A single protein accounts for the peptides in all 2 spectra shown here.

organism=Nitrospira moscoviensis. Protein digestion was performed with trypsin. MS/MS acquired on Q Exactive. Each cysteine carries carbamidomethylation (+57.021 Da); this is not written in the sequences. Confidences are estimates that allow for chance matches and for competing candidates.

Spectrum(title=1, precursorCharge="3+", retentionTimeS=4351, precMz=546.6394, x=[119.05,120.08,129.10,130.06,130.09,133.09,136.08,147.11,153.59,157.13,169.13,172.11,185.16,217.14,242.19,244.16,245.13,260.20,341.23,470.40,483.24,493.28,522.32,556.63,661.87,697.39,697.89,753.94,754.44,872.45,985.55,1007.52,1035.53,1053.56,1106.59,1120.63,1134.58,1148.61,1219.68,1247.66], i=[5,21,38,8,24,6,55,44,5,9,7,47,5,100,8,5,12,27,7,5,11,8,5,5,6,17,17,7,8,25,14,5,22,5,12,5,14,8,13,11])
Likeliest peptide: MLALRPTFGEYVLK (firm)
Peaks accounted for:
120.08: immonium F
129.10: y1-H2O
130.09: y1-NH3
136.08: immonium Y
147.11: y1
217.14: a2
242.19: y2-H2O
245.13: b2
260.20: y2
341.23: internal-ALR
522.32: y4
697.39: y12^2
697.89: y12^2 M+1
753.94: y13^2
754.44: y13^2 M+1
1053.56: y9

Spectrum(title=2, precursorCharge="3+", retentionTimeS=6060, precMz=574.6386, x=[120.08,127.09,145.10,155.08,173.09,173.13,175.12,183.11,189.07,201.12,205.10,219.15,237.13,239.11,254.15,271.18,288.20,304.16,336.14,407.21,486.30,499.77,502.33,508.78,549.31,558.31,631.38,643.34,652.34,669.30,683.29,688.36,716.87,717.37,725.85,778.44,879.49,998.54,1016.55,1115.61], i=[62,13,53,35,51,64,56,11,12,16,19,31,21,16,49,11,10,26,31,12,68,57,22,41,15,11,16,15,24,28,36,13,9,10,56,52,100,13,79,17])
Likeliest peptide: ATVFGMVHTFETLLR (firm)
Peaks accounted for:
120.08: immonium F
145.10: a2
155.08: b2-H2O
173.09: b2
173.13: internal-TV-CO
175.12: y1
183.11: internal-TV-H2O
189.07: internal-GM
201.12: internal-TV
205.10: internal-FG
237.13: internal-VH
239.11: internal-HT
254.15: b3-H2O
271.18: y2-NH3
288.20: y2
304.16: internal-VFG
336.14: internal-FGM
499.77: y8-H2O^2
502.33: y4
508.78: y8^2
549.31: y9-H2O^2
558.31: y9^2
631.38: y5
643.34: y11-H2O^2
652.34: y11^2
716.87: y12-H2O^2
717.37: y12-H2O^2 M+1
778.44: y6
879.49: y7
998.54: y8-H2O
1016.55: y8
1115.61: y9

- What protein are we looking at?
  tRNA (adenine(58)-N(1))-methyltransferase TrmI (trmI, A0A0K2G779).

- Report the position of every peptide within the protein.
  MLALRPTFGEYVLK (59-72), ATVFGMVHTFETLLR (218-232).

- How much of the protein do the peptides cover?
  The covered part amounts to 29 of 292 residues (10%).